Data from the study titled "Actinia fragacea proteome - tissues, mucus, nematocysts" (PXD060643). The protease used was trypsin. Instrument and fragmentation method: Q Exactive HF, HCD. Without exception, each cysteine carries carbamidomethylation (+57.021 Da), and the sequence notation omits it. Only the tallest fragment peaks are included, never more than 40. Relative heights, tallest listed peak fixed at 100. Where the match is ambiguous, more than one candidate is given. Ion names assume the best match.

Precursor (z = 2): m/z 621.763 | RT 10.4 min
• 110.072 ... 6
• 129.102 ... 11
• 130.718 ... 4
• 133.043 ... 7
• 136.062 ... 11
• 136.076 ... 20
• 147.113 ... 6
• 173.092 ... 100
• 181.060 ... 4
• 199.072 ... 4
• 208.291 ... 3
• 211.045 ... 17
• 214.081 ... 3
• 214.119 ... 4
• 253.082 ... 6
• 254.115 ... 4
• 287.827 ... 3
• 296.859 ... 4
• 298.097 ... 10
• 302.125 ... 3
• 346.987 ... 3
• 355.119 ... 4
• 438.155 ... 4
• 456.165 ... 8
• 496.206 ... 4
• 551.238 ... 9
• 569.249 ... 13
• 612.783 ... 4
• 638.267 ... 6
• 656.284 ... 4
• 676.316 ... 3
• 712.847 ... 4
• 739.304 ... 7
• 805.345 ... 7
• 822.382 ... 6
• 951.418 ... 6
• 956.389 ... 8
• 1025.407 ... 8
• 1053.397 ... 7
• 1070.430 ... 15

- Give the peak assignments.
  y2 = 173.092, b10 = 1070.430, b5 = 569.249, b2 = 298.097, b5-H2O = 551.238, b4 = 456.165, b9 = 956.389, a1 = 133.043, b10-NH3 = 1053.397, b6-H2O = 638.267, H immonium = 110.072, b3 = 355.119, b4-H2O = 438.155, b6 = 656.284

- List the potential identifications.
  CHGTISQDGNPG
Certainty: secure
Not ruled out: none found

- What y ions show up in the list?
  y2.

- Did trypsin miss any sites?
  Missed cleavages: none.

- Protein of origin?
  Uncharacterized protein LOC116295397 (LOC116295397, A0A6P8HUT3, Actinia tenebrosa), residues 390 to 401.

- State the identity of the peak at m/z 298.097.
  m/z 298.097 is assigned as b2, that is, the first 2 residues (CH), charge 1+.